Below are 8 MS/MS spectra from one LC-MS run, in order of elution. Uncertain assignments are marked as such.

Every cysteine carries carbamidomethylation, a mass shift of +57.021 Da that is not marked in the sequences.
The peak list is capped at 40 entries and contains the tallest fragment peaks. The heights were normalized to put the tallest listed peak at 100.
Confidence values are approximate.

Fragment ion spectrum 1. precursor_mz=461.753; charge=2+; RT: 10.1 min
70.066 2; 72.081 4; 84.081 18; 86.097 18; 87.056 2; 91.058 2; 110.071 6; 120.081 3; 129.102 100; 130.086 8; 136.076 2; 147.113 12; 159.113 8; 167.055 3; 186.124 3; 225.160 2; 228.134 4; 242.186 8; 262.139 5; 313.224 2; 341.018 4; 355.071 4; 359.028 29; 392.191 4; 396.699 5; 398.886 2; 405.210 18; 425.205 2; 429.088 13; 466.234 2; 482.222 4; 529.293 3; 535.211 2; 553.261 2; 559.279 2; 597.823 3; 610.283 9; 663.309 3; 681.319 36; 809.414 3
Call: IKAGAGYDK (confidence 99%)
Assignments:
70.066 2 <unassigned>; 72.081 4 <unassigned>; 84.081 18 <imm(K-NH3)>; 86.097 18 <imm(L/I)>; 87.056 2 <unassigned>; 91.058 2 <unassigned>; 110.071 6 <unassigned>; 120.081 3 <unassigned>; 129.102 100 <y1-H2O>; 130.086 8 <y1-NH3>; 136.076 2 <imm(Y)>; 147.113 12 <y1>; 159.113 8 <unassigned>; 167.055 3 <unassigned>; 186.124 3 <unassigned>; 225.160 2 <b2-NH3>; 228.134 4 <unassigned>; 242.186 8 <b2>; 262.139 5 <y2>; 313.224 2 <b3>; 341.018 4 <unassigned>; 355.071 4 <unassigned>; 359.028 29 <unassigned>; 392.191 4 <unassigned>; 396.699 5 <y8-NH3²⁺>; 398.886 2 <unassigned>; 405.210 18 <y8²⁺>; 425.205 2 <y3>; 429.088 13 <unassigned>; 466.234 2 <unassigned>; 482.222 4 <y4>; 529.293 3 <unassigned>; 535.211 2 <unassigned>; 553.261 2 <y5>; 559.279 2 <unassigned>; 597.823 3 <unassigned>; 610.283 9 <y6>; 663.309 3 <y7-H2O>; 681.319 36 <y7>; 809.414 3 <y8>

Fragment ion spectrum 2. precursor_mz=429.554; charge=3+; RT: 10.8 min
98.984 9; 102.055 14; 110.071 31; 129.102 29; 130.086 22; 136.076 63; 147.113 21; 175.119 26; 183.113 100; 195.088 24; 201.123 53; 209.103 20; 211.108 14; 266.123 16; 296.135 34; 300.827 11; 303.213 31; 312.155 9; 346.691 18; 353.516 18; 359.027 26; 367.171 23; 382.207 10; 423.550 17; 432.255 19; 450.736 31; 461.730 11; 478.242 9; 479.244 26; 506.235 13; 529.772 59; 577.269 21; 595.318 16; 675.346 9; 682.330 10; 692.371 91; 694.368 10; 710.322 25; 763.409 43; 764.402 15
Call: EVTGHAPYEKR (confidence 99%)
Assignments:
98.984 9 <unassigned>; 102.055 14 <a1>; 110.071 31 <imm(H)>; 129.102 29 <unassigned>; 130.086 22 <unassigned>; 136.076 63 <imm(Y)>; 147.113 21 <unassigned>; 175.119 26 <y1>; 183.113 100 <unassigned>; 195.088 24 <internal GH>; 201.123 53 <a2>; 209.103 20 <internal HA>; 211.108 14 <b2-H2O>; 266.123 16 <internal GHA>; 296.135 34 <internal TGH>; 300.827 11 <unassigned>; 303.213 31 <y2>; 312.155 9 <b3-H2O>; 346.691 18 <y5²⁺>; 353.516 18 <y9³⁺>; 359.027 26 <unassigned>; 367.171 23 <internal TGHA>; 382.207 10 <y6²⁺>; 423.550 17 <precursor-H2O³⁺>; 432.255 19 <y3>; 450.736 31 <y7²⁺>; 461.730 11 <unassigned>; 478.242 9 <unassigned>; 479.244 26 <y8²⁺>; 506.235 13 <b5-H2O>; 529.772 59 <y9²⁺>; 577.269 21 <b6-H2O>; 595.318 16 <y4>; 675.346 9 <y5-NH3>; 682.330 10 <unassigned>; 692.371 91 <y5>; 694.368 10 <unassigned>; 710.322 25 <unassigned>; 763.409 43 <y6>; 764.402 15 <unassigned>

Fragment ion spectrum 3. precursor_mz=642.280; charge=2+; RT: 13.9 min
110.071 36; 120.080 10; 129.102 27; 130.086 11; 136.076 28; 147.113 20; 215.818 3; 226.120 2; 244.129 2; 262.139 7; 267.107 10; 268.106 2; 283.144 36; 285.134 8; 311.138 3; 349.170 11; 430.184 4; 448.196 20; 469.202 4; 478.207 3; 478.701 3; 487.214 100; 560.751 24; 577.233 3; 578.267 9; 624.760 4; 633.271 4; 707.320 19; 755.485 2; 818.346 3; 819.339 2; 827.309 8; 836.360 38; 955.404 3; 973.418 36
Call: YFHEETQSDK (confidence 99%)
Assignments:
110.071 36 <imm(H)>; 120.080 10 <imm(F)>; 129.102 27 <y1-H2O>; 130.086 11 <y1-NH3>; 136.076 28 <imm(Y)>; 147.113 20 <y1>; 215.818 3 <unassigned>; 226.120 2 <unassigned>; 244.129 2 <y2-H2O>; 262.139 7 <y2>; 267.107 10 <internal HE>; 268.106 2 <unassigned>; 283.144 36 <a2>; 285.134 8 <internal FH>; 311.138 3 <b2>; 349.170 11 <y3>; 430.184 4 <b3-H2O>; 448.196 20 <b3>; 469.202 4 <unassigned>; 478.207 3 <y8-H2O²⁺>; 478.701 3 <y8-NH3²⁺>; 487.214 100 <y8²⁺>; 560.751 24 <y9²⁺>; 577.233 3 <b4>; 578.267 9 <unassigned>; 624.760 4 <unassigned>; 633.271 4 <precursor-H2O²⁺>; 707.320 19 <y6>; 755.485 2 <unassigned>; 818.346 3 <y7-H2O>; 819.339 2 <y7-NH3>; 827.309 8 <unassigned>; 836.360 38 <y7>; 955.404 3 <y8-H2O>; 973.418 36 <y8>

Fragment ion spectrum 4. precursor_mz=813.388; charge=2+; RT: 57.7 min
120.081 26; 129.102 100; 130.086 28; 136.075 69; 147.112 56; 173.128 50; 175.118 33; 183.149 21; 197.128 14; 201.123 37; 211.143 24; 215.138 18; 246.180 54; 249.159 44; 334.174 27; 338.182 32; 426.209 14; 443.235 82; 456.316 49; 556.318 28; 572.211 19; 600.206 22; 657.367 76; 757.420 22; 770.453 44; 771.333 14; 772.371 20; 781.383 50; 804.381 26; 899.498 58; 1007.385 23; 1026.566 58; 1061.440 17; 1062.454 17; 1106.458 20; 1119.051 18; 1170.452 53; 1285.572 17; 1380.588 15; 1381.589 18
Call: EAM[+15.9949]DHPYFYPIVK (confidence 90%)
Assignments:
120.081 26 <imm(F)>; 129.102 100 <y1-H2O>; 130.086 28 <y1-NH3>; 136.075 69 <imm(Y)>; 147.112 56 <y1>; 173.128 50 <unassigned>; 175.118 33 <unassigned>; 183.149 21 <unassigned>; 197.128 14 <unassigned>; 201.123 37 <unassigned>; 211.143 24 <unassigned>; 215.138 18 <unassigned>; 246.180 54 <y2>; 249.159 44 <unassigned>; 334.174 27 <unassigned>; 338.182 32 <unassigned>; 426.209 14 <unassigned>; 443.235 82 <unassigned>; 456.316 49 <y4>; 556.318 28 <unassigned>; 572.211 19 <a5>; 600.206 22 <b5>; 657.367 76 <unassigned>; 757.420 22 <unassigned>; 770.453 44 <unassigned>; 771.333 14 <unassigned>; 772.371 20 <unassigned>; 781.383 50 <precursor-CH4SO²⁺>; 804.381 26 <precursor-H2O²⁺>; 899.498 58 <unassigned>; 1007.385 23 <b8>; 1026.566 58 <y8>; 1061.440 17 <unassigned>; 1062.454 17 <unassigned>; 1106.458 20 <b9-CH4SO>; 1119.051 18 <unassigned>; 1170.452 53 <b9>; 1285.572 17 <unassigned>; 1380.588 15 <b11>; 1381.589 18 <b11 M+1>

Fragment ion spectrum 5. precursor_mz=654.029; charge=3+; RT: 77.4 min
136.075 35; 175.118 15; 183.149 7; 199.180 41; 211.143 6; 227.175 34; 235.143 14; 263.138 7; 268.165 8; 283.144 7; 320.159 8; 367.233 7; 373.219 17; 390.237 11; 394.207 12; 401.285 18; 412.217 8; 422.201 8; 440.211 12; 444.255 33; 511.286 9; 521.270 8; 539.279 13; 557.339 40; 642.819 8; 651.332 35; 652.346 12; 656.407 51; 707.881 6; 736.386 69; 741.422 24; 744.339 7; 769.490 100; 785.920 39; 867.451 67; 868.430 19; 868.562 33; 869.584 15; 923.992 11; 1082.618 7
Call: ILYVGLPCASDRVDILR (confidence 99%)
Assignments:
136.075 35 <imm(Y)>; 175.118 15 <y1>; 183.149 7 <internal LP-CO>; 199.180 41 <a2>; 211.143 6 <internal LP>; 227.175 34 <b2>; 235.143 14 <internal YV-CO>; 263.138 7 <internal YV>; 268.165 8 <internal GLP>; 283.144 7 <unassigned>; 320.159 8 <internal YVG>; 367.233 7 <internal VGLP>; 373.219 17 <unassigned>; 390.237 11 <b3>; 394.207 12 <unassigned>; 401.285 18 <y3>; 412.217 8 <unassigned>; 422.201 8 <unassigned>; 440.211 12 <unassigned>; 444.255 33 <unassigned>; 511.286 9 <unassigned>; 521.270 8 <unassigned>; 539.279 13 <unassigned>; 557.339 40 <unassigned>; 642.819 8 <y11-NH3²⁺>; 651.332 35 <y11²⁺>; 652.346 12 <unassigned>; 656.407 51 <unassigned>; 707.881 6 <y12²⁺>; 736.386 69 <y13²⁺>; 741.422 24 <unassigned>; 744.339 7 <unassigned>; 769.490 100 <unassigned>; 785.920 39 <y14²⁺>; 867.451 67 <y15²⁺>; 868.430 19 <unassigned>; 868.562 33 <unassigned>; 869.584 15 <unassigned>; 923.992 11 <y16²⁺>; 1082.618 7 <unassigned>

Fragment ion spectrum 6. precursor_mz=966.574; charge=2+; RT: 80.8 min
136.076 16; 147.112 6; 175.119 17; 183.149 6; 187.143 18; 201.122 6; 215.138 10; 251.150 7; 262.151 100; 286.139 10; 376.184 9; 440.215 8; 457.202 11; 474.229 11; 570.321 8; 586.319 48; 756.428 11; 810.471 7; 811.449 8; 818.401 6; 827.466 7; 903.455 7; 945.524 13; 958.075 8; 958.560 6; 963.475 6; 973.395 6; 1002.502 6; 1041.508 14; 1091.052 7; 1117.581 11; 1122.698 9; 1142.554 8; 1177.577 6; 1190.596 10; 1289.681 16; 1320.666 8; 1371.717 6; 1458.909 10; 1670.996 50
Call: ALQAGVRNPLLVLLPDSR (confidence 60%)
Assignments:
136.076 16 <unassigned>; 147.112 6 <unassigned>; 175.119 17 <y1>; 183.149 6 <unassigned>; 187.143 18 <unassigned>; 201.122 6 <unassigned>; 215.138 10 <unassigned>; 251.150 7 <unassigned>; 262.151 100 <y2>; 286.139 10 <unassigned>; 376.184 9 <unassigned>; 440.215 8 <unassigned>; 457.202 11 <y4-NH3>; 474.229 11 <y4>; 570.321 8 <unassigned>; 586.319 48 <unassigned>; 756.428 11 <unassigned>; 810.471 7 <unassigned>; 811.449 8 <unassigned>; 818.401 6 <unassigned>; 827.466 7 <unassigned>; 903.455 7 <unassigned>; 945.524 13 <unassigned>; 958.075 8 <unassigned>; 958.560 6 <unassigned>; 963.475 6 <unassigned>; 973.395 6 <unassigned>; 1002.502 6 <unassigned>; 1041.508 14 <unassigned>; 1091.052 7 <unassigned>; 1117.581 11 <unassigned>; 1122.698 9 <y10>; 1142.554 8 <unassigned>; 1177.577 6 <unassigned>; 1190.596 10 <unassigned>; 1289.681 16 <unassigned>; 1320.666 8 <unassigned>; 1371.717 6 <unassigned>; 1458.909 10 <b14>; 1670.996 50 <b16>

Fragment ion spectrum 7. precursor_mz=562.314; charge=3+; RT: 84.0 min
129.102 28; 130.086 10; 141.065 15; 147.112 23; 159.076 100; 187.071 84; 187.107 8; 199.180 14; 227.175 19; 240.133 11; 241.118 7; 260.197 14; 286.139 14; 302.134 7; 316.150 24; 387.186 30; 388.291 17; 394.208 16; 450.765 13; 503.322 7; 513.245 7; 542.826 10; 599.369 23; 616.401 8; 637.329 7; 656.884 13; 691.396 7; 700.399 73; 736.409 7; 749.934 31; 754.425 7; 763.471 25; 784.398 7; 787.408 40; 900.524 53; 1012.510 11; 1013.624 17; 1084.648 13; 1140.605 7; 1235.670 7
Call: DAVSDLAIHFLDKIK (confidence 99%)
Assignments:
129.102 28 <y1-H2O>; 130.086 10 <y1-NH3>; 141.065 15 <unassigned>; 147.112 23 <y1>; 159.076 100 <a2>; 187.071 84 <b2>; 187.107 8 <internal VS>; 199.180 14 <unassigned>; 227.175 19 <unassigned>; 240.133 11 <unassigned>; 241.118 7 <unassigned>; 260.197 14 <y2>; 286.139 14 <b3>; 302.134 7 <internal VSD>; 316.150 24 <internal SDL>; 387.186 30 <internal SDLA>; 388.291 17 <y3>; 394.208 16 <unassigned>; 450.765 13 <y7²⁺>; 503.322 7 <y4>; 513.245 7 <internal HFLD>; 542.826 10 <y9²⁺>; 599.369 23 <y10²⁺>; 616.401 8 <y5>; 637.329 7 <unassigned>; 656.884 13 <y11²⁺>; 691.396 7 <y12-H2O²⁺>; 700.399 73 <y12²⁺>; 736.409 7 <unassigned>; 749.934 31 <y13²⁺>; 754.425 7 <unassigned>; 763.471 25 <y6>; 784.398 7 <unassigned>; 787.408 40 <unassigned>; 900.524 53 <y7>; 1012.510 11 <unassigned>; 1013.624 17 <unassigned>; 1084.648 13 <y9>; 1140.605 7 <unassigned>; 1235.670 7 <unassigned>

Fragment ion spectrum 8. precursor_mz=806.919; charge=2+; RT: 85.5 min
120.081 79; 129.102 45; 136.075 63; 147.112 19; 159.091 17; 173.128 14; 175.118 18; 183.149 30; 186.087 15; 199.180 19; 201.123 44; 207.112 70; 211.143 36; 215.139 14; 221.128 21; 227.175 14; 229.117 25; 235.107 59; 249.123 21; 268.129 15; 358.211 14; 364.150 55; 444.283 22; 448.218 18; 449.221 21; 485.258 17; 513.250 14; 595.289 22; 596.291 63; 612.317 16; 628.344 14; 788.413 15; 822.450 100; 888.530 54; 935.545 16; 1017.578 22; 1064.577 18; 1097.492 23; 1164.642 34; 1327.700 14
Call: SPTYFEPLLNYLR (confidence 90%)
Assignments:
120.081 79 <imm(F)>; 129.102 45 <unassigned>; 136.075 63 <imm(Y)>; 147.112 19 <unassigned>; 159.091 17 <unassigned>; 173.128 14 <unassigned>; 175.118 18 <y1>; 183.149 30 <unassigned>; 186.087 15 <unassigned>; 199.180 19 <unassigned>; 201.123 44 <unassigned>; 207.112 70 <unassigned>; 211.143 36 <unassigned>; 215.139 14 <unassigned>; 221.128 21 <unassigned>; 227.175 14 <unassigned>; 229.117 25 <unassigned>; 235.107 59 <unassigned>; 249.123 21 <unassigned>; 268.129 15 <b3-H2O>; 358.211 14 <unassigned>; 364.150 55 <unassigned>; 444.283 22 <unassigned>; 448.218 18 <unassigned>; 449.221 21 <unassigned>; 485.258 17 <unassigned>; 513.250 14 <unassigned>; 595.289 22 <unassigned>; 596.291 63 <unassigned>; 612.317 16 <unassigned>; 628.344 14 <unassigned>; 788.413 15 <unassigned>; 822.450 100 <unassigned>; 888.530 54 <y7>; 935.545 16 <unassigned>; 1017.578 22 <y8>; 1064.577 18 <unassigned>; 1097.492 23 <unassigned>; 1164.642 34 <y9>; 1327.700 14 <y10>

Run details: The sample under study is from Nasonia vitripennis. The digestion used trypsin. Instrument used: Q Exactive HF.